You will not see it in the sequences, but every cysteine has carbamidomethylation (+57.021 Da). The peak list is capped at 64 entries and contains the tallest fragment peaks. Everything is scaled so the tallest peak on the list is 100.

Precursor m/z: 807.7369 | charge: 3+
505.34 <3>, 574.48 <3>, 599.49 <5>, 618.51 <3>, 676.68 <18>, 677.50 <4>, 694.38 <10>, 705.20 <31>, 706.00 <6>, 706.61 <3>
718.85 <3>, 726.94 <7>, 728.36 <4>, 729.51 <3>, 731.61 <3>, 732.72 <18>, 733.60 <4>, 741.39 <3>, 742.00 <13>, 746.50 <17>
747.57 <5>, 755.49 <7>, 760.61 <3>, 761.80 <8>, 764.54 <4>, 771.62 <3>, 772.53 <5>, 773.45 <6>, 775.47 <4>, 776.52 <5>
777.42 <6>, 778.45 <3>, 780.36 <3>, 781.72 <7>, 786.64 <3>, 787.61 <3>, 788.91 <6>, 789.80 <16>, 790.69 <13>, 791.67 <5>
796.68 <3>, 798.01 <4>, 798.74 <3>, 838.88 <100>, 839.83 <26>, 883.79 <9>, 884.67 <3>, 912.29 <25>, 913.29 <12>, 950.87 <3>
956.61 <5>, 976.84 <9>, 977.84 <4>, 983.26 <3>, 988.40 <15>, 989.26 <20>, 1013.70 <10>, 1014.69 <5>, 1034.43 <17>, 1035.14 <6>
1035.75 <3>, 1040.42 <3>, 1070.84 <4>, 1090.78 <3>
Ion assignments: no assignments
Suggested sequence: unassigned
Precursor neutral mass: 2420.189 Da

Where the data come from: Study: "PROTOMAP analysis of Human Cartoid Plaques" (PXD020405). Organism: Homo sapiens. Sample conditions: material: carotid atherosclerotic plaque tissue; clinical group: carotid atherosclerosis; method: SDS-PAGE in-gel tryptic digest, label-free LC-MS/MS; fraction: gel band 9. Enzyme used for proteolysis: trypsin. Precursor fragmentation: CID. MS2 resolution: low (0.5 m/z tolerance).